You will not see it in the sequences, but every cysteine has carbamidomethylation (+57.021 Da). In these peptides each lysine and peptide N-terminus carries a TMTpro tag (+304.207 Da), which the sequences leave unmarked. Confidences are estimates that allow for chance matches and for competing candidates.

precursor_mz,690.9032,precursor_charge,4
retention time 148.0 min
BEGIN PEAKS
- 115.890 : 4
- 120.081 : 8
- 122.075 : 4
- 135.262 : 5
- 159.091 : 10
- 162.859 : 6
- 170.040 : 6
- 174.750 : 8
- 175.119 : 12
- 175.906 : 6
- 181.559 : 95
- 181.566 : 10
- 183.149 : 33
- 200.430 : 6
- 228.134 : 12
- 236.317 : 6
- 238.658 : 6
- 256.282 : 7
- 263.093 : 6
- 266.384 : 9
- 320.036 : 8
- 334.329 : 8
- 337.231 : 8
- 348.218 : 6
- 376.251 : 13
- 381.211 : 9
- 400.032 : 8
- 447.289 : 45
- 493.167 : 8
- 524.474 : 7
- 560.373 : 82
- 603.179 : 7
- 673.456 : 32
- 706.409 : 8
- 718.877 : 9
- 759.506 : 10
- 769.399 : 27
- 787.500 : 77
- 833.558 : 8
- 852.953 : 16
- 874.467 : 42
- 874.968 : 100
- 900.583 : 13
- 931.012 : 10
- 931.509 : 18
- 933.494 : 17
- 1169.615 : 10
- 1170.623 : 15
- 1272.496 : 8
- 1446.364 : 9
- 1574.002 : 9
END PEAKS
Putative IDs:
1. AAILNLLPITSYPRPQVTWFR 99%
Molecular formula: C125[13C]7H207N31[15N]2O31 | Monoisotopic mass: 2759.5811 Da | Precursor mass error: +0.9 ppm | Protein: Protein sidekick-1 (SDK1, Q7Z5N4) | Protein positions: 207-227 | Taxon: Homo sapiens | Order taken from the database: P8-I9, S11-R14, P15-F20
Peak assignments: imm. F 120.081 | imm. W 159.091 | y1 175.119 | LN internal 228.134 | b1 376.251 | b2 447.289 | b3 560.373 | b4 673.456 | y11^2 718.877 | a5 759.506 | y12^2 769.399 | b5 787.500 | y14^2 874.467 | b6 900.583 | y15^2 931.012 | y15^2+i 931.509 | y7 933.494 | y9-NH3 1169.615

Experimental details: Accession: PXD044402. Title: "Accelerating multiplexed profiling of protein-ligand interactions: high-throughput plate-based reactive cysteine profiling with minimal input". Organism(s): Homo sapiens. Conditions of this sample: strain: HEK293T; material: cell lysate; extract: DBIA-labelled cysteine peptides, streptavidin enrichment. The sample was digested using trypsin. Recorded with HCD fragmentation (instrument: Orbitrap Eclipse).